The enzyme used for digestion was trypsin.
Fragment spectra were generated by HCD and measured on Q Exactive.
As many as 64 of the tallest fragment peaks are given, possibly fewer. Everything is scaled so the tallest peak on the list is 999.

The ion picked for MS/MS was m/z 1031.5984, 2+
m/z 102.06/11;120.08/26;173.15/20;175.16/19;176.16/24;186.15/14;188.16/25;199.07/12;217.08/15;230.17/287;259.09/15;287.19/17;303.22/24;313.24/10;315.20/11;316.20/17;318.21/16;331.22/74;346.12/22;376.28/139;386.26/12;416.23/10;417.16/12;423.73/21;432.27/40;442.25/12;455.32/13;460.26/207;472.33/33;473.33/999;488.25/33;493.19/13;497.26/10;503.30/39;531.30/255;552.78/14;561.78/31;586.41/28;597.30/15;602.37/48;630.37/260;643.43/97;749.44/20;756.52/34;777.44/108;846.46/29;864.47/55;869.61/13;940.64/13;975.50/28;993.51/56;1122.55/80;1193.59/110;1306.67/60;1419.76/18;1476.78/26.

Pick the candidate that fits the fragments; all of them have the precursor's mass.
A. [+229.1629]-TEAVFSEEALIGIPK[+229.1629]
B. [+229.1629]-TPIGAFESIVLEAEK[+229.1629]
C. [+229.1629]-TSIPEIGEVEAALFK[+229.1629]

Candidate A: [+229.1629]-TEAVFSEEALIGIPK[+229.1629]. The number of matched b and y ions is 19 for A, 2 for B and 2 for C.

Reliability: almost certain
Interpreted peaks:
- y2, 473.33
- cleaved tag, 230.17
- b4, 630.37
- b3, 531.30
- b2, 460.26
- y1, 376.28
- b9, 1193.59
- b5, 777.44
- y4, 643.43
- b8, 1122.55
- b1, 331.22
- b10, 1306.67
- b7, 993.51
- b6, 864.47
- a4, 602.37
- a2, 432.27
- a3, 503.30
- y5, 756.52
- b6-18, 846.46
- y3, 586.41
- b7-18, 975.50
- F immonium, 120.08
- b12, 1476.78
- a1, 303.22
- int(SEE), 346.12
- a5, 749.44
- b11, 1419.76
- int(EE), 259.09
- int(SE), 217.08
- int(FSEE), 493.19
- y6, 869.61
- y2-18, 455.32
- y7, 940.64
- int(SE-18), 199.07
- int(SEEA), 417.16
- b2-18, 442.25
- E immonium, 102.06